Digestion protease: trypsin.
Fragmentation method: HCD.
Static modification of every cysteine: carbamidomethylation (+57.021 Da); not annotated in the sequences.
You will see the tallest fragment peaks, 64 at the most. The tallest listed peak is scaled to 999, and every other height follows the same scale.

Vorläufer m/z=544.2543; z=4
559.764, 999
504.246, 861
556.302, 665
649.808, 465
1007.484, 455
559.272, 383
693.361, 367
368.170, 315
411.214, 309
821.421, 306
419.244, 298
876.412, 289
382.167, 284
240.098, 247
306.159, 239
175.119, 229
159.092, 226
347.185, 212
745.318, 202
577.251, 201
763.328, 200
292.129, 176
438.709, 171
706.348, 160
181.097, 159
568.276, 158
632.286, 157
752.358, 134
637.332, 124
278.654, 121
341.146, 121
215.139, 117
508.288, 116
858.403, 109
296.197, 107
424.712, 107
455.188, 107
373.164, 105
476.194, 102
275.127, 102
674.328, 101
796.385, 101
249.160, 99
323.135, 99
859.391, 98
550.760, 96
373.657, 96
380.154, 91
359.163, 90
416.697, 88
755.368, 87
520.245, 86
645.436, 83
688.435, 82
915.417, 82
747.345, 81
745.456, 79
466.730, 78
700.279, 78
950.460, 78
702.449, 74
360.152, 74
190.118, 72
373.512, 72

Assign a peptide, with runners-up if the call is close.
NSHHTWLYQGEGAHHIMR
Confidence in the match: 90%

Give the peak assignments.
y1 175.119, y2 306.159, y3 419.244, y4 556.302, y4++ 278.654, y5 693.361, y5++ 347.185, y7 821.421, y7++ 411.214, y8 950.460, y9 1007.484, y9++ 504.246, y10++ 568.276, y11++ 649.808, y12++ 706.348, b5 577.251, b6 763.328, b6++ 382.167, b7 876.412, b7++ 438.709, b8++ 520.245, y8-H2O++ 466.730, y10-H2O++ 559.272, y10-NH3++ 559.764, b6-H2O 745.318, b6-H2O++ 373.164, b6-NH3++ 373.657, b7-H2O 858.403, b7-NH3 859.391, internal HH 275.127, internal YQ 292.129, Imm-W 159.092

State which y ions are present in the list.
y1, y2, y3, y4, y5, y7, y8, y9, y10, y11 and y12.

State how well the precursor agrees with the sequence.
Since the calculated m/z is 544.2579, the error works out to -6.6 ppm.

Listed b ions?
b5, b6, b7 and b8.

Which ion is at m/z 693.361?
At m/z 693.361 the ion is y5, which denotes the last 5 residues (HHIMR), charge 1+.